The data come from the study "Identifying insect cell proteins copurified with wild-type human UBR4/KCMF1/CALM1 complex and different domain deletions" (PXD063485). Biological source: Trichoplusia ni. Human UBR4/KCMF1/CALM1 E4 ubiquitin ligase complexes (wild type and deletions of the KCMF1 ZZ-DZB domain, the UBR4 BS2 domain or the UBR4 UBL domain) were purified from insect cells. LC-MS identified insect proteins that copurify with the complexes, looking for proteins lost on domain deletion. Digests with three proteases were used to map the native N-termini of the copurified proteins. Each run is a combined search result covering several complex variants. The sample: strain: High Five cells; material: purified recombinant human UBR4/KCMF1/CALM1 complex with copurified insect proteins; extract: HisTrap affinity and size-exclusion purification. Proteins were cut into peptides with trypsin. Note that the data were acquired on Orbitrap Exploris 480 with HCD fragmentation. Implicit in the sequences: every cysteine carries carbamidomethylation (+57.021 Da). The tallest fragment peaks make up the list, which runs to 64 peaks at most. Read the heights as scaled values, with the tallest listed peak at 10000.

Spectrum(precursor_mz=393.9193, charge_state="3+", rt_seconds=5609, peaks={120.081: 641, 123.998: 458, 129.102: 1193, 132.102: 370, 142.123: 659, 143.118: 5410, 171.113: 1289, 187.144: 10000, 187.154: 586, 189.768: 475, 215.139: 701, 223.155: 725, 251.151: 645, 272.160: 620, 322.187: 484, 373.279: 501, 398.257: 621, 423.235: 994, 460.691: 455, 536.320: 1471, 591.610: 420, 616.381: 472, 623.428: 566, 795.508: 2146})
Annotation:
ion	m/z
y1	132.102
int LG-CO	143.118
int LG	171.113
y3^2	187.144
b2	215.139
int LH-CO	223.155
int LH	251.151
b3	272.160
int ALH	322.187
y3	373.279
y7^2	398.257
int TALH	423.235
y5	623.428
y7	795.508
Possible identities:
- TLGITALHIKL, firm
PTMs: none | Elemental formula: C55H98N14O14 | Error: -2.2 ppm | Backbone bonds with an ion: 6 of 10 | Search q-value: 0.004 | Protein: 40S ribosomal protein S14 (LOC113500782, A0A7E5WBC0) | Neutral mass: 1178.736 Da